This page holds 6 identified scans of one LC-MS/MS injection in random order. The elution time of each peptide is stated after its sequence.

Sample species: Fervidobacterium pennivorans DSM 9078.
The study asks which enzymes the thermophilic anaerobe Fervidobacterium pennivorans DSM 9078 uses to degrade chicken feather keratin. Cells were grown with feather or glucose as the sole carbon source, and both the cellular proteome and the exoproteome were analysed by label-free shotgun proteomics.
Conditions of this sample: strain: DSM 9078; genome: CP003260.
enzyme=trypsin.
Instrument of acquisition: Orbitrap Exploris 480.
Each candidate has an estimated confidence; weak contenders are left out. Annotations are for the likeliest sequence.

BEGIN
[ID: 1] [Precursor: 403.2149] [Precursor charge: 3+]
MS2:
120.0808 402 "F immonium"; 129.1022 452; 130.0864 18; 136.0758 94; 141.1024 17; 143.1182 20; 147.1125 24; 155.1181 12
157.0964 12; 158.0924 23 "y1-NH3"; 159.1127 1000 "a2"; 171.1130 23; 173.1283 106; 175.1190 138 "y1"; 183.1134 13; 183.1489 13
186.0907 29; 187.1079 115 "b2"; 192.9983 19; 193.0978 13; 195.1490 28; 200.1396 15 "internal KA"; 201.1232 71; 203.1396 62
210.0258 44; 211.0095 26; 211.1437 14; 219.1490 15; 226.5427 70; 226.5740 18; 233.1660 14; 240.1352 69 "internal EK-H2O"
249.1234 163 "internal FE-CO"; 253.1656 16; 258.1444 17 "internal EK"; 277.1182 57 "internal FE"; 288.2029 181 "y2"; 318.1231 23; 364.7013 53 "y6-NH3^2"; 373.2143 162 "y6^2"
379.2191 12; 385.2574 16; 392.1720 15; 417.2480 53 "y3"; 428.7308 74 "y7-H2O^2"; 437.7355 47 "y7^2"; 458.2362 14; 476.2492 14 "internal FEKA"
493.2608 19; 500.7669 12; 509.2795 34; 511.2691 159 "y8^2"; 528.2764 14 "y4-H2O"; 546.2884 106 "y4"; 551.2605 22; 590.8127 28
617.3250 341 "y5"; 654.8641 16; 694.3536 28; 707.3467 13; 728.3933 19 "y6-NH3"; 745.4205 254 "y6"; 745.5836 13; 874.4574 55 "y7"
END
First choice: SVFEKAEEIR
Assignment confidence: 0.99
Eluted at 37.1 min

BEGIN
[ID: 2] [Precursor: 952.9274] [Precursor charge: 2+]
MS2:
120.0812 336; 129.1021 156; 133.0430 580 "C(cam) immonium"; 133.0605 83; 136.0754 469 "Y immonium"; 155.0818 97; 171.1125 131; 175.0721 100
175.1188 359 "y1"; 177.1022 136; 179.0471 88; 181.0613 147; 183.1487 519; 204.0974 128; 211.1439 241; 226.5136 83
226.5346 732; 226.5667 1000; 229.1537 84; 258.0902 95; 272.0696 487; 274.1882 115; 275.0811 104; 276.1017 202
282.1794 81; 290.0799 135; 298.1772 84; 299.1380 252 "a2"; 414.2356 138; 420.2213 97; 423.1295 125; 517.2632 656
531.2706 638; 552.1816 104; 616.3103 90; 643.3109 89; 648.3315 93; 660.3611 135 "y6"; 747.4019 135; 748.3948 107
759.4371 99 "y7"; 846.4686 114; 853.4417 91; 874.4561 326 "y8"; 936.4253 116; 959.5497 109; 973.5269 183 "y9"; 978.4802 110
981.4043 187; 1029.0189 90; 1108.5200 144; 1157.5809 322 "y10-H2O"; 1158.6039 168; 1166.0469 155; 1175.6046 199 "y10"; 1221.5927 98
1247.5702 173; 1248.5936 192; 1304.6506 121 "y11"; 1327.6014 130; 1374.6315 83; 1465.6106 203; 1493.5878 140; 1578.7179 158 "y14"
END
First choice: YYGGC[Carbamidomethyl]EW[Oxidation]VDVAETLAR
Assignment confidence: 0.90
Eluted at 84.5 min

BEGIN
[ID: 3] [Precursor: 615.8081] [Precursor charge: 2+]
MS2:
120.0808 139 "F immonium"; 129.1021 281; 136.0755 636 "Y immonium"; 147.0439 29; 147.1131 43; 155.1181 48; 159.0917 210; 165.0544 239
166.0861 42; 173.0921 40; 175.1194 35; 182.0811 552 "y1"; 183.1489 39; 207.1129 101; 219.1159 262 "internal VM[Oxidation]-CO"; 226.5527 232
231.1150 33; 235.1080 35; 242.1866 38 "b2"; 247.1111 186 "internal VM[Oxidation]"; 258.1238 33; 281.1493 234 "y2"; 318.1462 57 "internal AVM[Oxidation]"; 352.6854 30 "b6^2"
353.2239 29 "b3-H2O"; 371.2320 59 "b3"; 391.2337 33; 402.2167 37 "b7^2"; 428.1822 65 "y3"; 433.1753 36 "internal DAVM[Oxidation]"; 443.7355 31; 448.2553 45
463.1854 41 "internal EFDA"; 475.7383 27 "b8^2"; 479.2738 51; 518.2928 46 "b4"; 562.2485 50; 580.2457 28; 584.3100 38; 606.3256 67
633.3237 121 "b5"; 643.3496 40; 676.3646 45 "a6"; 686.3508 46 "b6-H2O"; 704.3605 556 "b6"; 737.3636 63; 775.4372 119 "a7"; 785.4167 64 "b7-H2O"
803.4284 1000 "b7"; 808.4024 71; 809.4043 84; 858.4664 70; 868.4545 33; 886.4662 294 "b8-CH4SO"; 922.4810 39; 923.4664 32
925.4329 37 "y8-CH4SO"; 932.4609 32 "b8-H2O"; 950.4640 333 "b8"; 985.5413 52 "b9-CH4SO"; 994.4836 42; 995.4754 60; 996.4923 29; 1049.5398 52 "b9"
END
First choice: KLEFDAVM[Oxidation]VY
Assignment confidence: 0.99
Eluted at 73.1 min

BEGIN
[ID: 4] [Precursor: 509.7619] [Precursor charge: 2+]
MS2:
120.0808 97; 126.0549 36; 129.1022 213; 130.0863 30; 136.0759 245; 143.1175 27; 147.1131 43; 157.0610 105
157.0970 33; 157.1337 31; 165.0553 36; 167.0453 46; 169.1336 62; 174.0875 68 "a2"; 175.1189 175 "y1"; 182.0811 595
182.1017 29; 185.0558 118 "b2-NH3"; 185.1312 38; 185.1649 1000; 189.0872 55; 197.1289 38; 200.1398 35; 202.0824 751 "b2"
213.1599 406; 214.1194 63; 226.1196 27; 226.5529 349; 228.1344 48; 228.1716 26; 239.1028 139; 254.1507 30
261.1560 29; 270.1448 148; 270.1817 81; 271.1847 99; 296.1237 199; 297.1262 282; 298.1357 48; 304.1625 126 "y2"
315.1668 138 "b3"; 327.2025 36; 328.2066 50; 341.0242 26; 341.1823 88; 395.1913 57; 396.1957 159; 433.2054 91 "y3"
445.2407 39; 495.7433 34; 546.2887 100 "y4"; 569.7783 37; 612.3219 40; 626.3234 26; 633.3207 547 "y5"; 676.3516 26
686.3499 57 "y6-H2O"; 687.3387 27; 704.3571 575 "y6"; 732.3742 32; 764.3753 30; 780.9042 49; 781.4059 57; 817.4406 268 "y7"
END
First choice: SNLASLEER
Assignment confidence: 0.99
Eluted at 33.7 min

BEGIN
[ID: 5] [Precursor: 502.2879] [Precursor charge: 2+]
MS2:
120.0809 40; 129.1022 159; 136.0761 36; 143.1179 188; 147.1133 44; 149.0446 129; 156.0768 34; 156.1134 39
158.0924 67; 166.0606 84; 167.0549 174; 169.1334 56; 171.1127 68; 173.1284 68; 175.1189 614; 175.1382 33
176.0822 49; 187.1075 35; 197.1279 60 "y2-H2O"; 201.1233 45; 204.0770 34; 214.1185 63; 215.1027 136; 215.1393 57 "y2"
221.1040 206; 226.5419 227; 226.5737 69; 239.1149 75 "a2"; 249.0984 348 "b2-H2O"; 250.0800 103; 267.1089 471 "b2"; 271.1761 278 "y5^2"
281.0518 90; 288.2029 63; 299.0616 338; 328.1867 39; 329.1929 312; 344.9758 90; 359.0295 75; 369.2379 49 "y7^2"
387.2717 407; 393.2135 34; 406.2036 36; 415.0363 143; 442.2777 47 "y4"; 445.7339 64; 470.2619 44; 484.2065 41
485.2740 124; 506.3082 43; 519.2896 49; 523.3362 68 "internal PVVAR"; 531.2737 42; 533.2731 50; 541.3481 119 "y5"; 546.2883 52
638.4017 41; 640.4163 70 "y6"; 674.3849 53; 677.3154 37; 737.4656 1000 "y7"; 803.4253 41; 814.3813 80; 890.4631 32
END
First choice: EHPVVARPV
Assignment confidence: 0.99
Eluted at 20.4 min

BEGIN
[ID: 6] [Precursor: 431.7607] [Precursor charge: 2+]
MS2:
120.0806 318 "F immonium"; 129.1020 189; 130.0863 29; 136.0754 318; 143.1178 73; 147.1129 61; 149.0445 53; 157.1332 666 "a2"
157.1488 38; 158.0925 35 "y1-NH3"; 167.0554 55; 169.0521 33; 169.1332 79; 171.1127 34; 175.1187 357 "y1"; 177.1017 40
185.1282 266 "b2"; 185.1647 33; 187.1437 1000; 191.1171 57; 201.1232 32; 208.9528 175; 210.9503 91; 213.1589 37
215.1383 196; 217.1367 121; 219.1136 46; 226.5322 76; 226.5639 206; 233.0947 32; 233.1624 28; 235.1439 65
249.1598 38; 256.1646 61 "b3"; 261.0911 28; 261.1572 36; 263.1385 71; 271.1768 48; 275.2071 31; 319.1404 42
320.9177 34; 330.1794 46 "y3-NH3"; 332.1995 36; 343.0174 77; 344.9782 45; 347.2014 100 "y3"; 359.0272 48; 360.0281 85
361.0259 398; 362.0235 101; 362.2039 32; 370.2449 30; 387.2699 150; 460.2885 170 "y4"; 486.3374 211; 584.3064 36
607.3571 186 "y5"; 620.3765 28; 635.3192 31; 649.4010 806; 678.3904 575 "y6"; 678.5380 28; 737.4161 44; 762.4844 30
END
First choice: AIAFLATR
Assignment confidence: 0.98
Eluted at 57.5 min